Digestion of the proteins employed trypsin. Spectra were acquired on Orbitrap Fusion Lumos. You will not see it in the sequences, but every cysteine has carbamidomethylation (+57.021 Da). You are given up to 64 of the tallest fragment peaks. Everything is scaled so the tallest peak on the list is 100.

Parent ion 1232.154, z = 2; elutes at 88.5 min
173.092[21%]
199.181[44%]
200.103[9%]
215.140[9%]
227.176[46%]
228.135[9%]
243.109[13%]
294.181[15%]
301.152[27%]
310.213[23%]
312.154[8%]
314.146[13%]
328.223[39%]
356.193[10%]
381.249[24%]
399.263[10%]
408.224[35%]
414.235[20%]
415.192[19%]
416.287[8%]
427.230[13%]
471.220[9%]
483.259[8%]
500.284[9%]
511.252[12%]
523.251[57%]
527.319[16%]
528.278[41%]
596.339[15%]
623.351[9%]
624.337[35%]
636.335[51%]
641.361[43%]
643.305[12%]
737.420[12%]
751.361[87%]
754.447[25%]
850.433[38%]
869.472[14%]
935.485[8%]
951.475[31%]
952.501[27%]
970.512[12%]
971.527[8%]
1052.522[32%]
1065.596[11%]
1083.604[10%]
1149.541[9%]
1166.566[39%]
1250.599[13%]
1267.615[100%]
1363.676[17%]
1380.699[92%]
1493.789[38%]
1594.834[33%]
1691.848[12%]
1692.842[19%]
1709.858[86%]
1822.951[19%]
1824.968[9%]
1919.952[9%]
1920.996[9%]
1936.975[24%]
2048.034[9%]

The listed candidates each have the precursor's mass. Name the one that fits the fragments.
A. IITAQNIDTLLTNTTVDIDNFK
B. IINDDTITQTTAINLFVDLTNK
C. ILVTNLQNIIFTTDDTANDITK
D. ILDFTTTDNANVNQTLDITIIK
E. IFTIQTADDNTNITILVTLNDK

A, i.e. IITAQNIDTLLTNTTVDIDNFK. Series b and y, matched ions: 25 for A, 1 for B, 1 for C, 1 for D and 0 for E.

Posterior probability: 99%
Annotated peaks:
- int TA, 173.092
- a2, 199.181
- int AQ, 200.103
- int IT, 215.140
- b2, 227.176
- int NI, 228.135
- int QN, 243.109
- y2, 294.181
- int TAQ, 301.152
- b3-H2O, 310.213
- int AQN, 314.146
- b3, 328.223
- int QNI, 356.193
- b4-H2O, 381.249
- b4, 399.263
- y3, 408.224
- int ITAQ, 414.235
- int TAQN, 415.192
- int AQNI, 427.230
- int QNID, 471.220
- y4, 523.251
- b5, 527.319
- b6-H2O, 623.351
- b6-NH3, 624.337
- y5, 636.335
- b6, 641.361
- b7-NH3, 737.420
- y6, 751.361
- b7, 754.447
- y7, 850.433
- b8, 869.472
- y8, 951.475
- b9-H2O, 952.501
- b9, 970.512
- y9, 1052.522
- b10-H2O, 1065.596
- b10, 1083.604
- y10-NH3, 1149.541
- y10, 1166.566
- y11-NH3, 1250.599
- y11, 1267.615
- y12-NH3, 1363.676
- y12, 1380.699
- y13, 1493.789
- y14, 1594.834
- y15-H2O, 1691.848
- y15-NH3, 1692.842
- y15, 1709.858
- y16, 1822.951
- y17-NH3, 1919.952
- y17, 1936.975
- y18-NH3, 2048.034